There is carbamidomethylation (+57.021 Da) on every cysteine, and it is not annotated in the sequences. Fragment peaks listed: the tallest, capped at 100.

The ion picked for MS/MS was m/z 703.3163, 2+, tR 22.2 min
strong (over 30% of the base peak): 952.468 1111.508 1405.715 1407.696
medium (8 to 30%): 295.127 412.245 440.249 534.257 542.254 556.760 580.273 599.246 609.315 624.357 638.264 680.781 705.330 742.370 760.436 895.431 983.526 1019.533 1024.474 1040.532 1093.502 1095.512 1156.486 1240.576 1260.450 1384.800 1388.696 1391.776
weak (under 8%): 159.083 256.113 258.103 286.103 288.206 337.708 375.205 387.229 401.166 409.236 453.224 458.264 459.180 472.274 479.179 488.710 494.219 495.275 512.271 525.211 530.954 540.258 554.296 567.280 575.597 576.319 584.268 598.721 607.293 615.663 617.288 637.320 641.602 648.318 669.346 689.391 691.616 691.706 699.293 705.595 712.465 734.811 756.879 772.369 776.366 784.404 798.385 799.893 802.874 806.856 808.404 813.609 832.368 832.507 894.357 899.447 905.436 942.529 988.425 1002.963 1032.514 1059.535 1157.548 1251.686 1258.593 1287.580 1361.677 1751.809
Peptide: MLIHPTDSESFE (confidence 90%)
Elemental formula: C61H92N14O22S
Monoisotopic mass: 1404.6231 Da
Precursor mass error: -3.6 ppm
Share of listed intensity explained: 14%
Bond coverage: 6 of 11
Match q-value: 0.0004
From protein: Angiopoietin-related protein 3 (ANGPTL3, Q9Y5C1)
Taxon: Homo sapiens
Order not fixed by the main ion series: M1-H4, P5-D7
Labelled peaks:
- 295.127: y2+
- 495.275: b4+
- 808.404: b7+
- 895.431: b8+
- 1024.474: b9+
- 1093.502: b10-H2O+
- 1111.508: b10+
- 1240.576: b11-H2O+
- 1258.593: b11+

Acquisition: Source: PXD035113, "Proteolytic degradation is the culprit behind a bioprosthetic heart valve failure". Organism: Homo sapiens. Protease for the digest: trypsin. Instrument used: maXis.